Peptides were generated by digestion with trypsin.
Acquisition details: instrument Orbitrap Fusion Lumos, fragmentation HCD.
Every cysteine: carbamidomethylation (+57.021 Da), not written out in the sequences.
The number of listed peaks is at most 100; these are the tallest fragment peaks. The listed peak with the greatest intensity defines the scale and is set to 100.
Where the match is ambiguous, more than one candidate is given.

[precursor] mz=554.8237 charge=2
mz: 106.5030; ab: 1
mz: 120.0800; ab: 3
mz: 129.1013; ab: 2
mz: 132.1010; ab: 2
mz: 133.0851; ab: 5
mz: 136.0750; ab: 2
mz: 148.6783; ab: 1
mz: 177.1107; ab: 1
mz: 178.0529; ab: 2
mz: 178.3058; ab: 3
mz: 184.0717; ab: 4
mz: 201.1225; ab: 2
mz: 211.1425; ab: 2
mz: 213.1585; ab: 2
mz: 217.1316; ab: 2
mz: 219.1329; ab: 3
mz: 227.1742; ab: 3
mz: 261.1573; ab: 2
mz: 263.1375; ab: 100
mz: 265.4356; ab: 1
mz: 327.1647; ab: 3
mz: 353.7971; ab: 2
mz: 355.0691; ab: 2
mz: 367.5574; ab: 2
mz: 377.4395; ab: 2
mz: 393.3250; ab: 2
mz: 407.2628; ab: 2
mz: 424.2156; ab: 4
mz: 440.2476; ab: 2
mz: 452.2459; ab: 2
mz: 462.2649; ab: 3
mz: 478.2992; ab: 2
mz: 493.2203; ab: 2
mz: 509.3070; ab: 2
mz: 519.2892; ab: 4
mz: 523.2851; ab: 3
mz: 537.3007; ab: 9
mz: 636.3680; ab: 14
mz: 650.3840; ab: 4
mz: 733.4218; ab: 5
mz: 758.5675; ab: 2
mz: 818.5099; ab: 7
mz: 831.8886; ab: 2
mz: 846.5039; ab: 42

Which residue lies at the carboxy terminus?
Phenylalanine, symbol F.

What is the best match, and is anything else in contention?
1) LPVPASAPIPF, confident

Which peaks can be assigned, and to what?
120.0800 imm. F, 211.1425 b2, 263.1375 y2, 327.1647 int PASA, 407.2628 b4, 424.2156 int PASAP, 452.2459 int PVPAS, 478.2992 b5, 523.2851 int PVPASA, 537.3007 int PASAPI, 636.3680 b7, 733.4218 b8, 818.5099 a9, 846.5039 b9